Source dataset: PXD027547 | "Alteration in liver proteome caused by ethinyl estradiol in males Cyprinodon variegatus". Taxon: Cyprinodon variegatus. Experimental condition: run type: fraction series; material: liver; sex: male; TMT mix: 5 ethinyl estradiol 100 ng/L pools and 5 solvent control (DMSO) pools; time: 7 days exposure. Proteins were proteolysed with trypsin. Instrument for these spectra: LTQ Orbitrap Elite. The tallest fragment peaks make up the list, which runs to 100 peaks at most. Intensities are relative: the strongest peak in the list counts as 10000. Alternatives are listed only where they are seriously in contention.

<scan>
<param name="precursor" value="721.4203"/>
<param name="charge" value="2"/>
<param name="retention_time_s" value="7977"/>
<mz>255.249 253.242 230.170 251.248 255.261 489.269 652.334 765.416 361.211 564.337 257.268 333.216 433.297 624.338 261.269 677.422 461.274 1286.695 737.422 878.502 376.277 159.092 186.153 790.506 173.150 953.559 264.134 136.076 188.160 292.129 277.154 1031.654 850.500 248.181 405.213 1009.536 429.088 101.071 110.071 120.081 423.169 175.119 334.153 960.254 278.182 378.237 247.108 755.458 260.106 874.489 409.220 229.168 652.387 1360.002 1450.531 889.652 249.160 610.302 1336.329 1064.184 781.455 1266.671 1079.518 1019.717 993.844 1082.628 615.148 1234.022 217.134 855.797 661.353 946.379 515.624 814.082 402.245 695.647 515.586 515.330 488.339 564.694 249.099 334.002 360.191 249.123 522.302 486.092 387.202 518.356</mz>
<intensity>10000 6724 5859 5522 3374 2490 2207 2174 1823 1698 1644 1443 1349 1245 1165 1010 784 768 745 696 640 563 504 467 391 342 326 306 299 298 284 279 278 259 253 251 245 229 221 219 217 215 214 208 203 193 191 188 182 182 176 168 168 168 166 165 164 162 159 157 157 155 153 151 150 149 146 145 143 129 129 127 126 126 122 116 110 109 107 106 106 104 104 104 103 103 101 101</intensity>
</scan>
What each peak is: 376.277 is y1 +K(tmt), 433.297 is y2 +G, 564.337 is y3 +M, 677.422 is y4 +I, 790.506 is y5 +L, 361.211 is b1 +(tmt)-M, 489.269 is b2 +Q, 652.334 is b3 +Y, 765.416 is b4 +L, 878.502 is b5 +I, 1009.536 is b6 +M, 333.216 is a1, 461.274 is a2, 624.338 is a3, 737.422 is a4, 850.500 is a5, 405.213 is internal QYL, 101.071 is immonium Q, 136.076 is immonium Y, 230.170 is cleaved tag
Best match: (tmt)-MQYLIMGK(tmt)
Match probability: 0.99
Other contenders: none
PTMs: a TMT 6/10/11-plex tag on the N-terminus and a TMT 6/10/11-plex tag on K8 | Error: +1.5 ppm | Explained intensity: 39% | Cleavages seen: 7 of 7 | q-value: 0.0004